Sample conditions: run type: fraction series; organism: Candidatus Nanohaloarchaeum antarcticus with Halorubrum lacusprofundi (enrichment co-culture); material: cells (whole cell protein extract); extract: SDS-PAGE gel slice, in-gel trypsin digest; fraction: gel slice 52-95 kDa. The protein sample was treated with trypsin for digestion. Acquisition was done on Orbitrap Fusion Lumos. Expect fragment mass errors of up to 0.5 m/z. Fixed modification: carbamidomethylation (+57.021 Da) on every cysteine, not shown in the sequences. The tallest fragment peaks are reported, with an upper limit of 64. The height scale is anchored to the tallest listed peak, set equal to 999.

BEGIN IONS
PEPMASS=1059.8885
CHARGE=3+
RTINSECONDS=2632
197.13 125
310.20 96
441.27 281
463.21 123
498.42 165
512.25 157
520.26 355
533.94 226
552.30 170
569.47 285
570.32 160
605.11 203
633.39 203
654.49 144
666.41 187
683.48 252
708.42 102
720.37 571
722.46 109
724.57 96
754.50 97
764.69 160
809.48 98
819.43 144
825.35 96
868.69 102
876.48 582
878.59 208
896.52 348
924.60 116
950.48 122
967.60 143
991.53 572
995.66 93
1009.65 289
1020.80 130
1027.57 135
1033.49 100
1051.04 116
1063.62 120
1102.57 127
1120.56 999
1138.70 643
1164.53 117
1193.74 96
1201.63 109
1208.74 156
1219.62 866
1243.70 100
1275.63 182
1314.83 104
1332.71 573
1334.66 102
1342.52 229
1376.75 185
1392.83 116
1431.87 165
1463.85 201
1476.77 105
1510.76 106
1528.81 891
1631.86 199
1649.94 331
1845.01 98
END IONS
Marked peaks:
1120.56 → y11
1528.81 → y15
1219.62 → y12
1138.70 → b12
876.48 → y9
1332.71 → y13
991.53 → y10
720.37 → y7
520.26 → y5
896.52 → b10
1649.94 → b17
1009.65 → b11
683.48 → b7
878.59 → b10-H2O
633.39 → y6
1463.85 → b15
666.41 → b7-NH3
1431.87 → y14
819.43 → y8
1020.80 → y20++ or b21-H2O++
1102.57 → y11-H2O
463.21 → y4
722.46 → b8-H2O
1201.63 → y12-H2O
1510.76 → y15-H2O
825.35 → b17++
First choice: LGANTLIGGVLEPVEDAPVIVEDGVSLGAGCR, almost certain
Modifications: only the fixed ones
Formula: C137H229N37O47S
Calculated mass: 3176.6387 Da
Matched intensity: 63%
Backbone bonds with an ion: 17 of 31